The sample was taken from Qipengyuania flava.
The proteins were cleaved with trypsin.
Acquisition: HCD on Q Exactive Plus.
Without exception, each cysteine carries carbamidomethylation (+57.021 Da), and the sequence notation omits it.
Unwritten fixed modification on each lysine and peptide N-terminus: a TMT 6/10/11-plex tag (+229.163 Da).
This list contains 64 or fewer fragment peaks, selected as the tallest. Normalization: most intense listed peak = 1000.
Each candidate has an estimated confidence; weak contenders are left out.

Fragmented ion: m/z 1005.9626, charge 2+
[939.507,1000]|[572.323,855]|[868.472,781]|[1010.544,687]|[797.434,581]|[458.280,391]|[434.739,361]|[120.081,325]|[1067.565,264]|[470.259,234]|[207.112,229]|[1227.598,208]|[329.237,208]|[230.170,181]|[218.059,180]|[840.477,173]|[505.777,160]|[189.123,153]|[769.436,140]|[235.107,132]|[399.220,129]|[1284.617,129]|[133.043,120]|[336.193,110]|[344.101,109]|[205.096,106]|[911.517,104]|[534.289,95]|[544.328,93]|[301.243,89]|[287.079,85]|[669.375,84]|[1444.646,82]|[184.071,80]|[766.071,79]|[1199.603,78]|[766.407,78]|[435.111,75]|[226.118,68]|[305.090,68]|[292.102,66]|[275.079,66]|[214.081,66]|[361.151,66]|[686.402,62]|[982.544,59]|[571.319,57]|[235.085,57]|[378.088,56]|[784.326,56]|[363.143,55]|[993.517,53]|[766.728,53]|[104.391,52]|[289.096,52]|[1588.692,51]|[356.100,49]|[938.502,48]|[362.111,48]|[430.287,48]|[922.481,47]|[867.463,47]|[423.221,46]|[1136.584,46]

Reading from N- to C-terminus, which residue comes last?
L/I (leucine or isoleucine).

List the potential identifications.
* VENPQAAAGCGCGSSFGI (99%)

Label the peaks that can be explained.
120.081 (imm F), 133.043 (imm C(cam)), 189.123 (y2), 205.096 (internal FG), 207.112 (internal SF-CO), 218.059 (internal GC), 226.118 (internal PQ), 230.170 (cleaved tag), 235.107 (internal SF), 275.079 (internal GCG), 287.079 (internal CGS-H2O), 289.096 (internal AGC), 301.243 (a1), 305.090 (internal CGS), 329.237 (b1), 336.193 (y3), 362.111 (internal GCGS), 378.088 (internal CGC), 423.221 (y4), 430.287 (a2), 435.111 (internal GCGC), 458.280 (b2), 544.328 (a3), 572.323 (b3), 669.375 (b4), 769.436 (a5), 784.326 (y8), 797.434 (b5), 840.477 (a6), 868.472 (b6), 911.517 (a7), 922.481 (b7-NH3), 939.507 (b7), 982.544 (a8), 993.517 (b8-NH3), 1010.544 (b8), 1067.565 (b9), 1199.603 (a10), 1227.598 (b10), 1284.617 (b11), 1444.646 (b12), 1588.692 (b14)

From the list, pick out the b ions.
b1, b2, b3, b4, b5, b6, b7, b8, b9, b10, b11, b12 and b14.

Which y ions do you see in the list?
y2, y3, y4 and y8.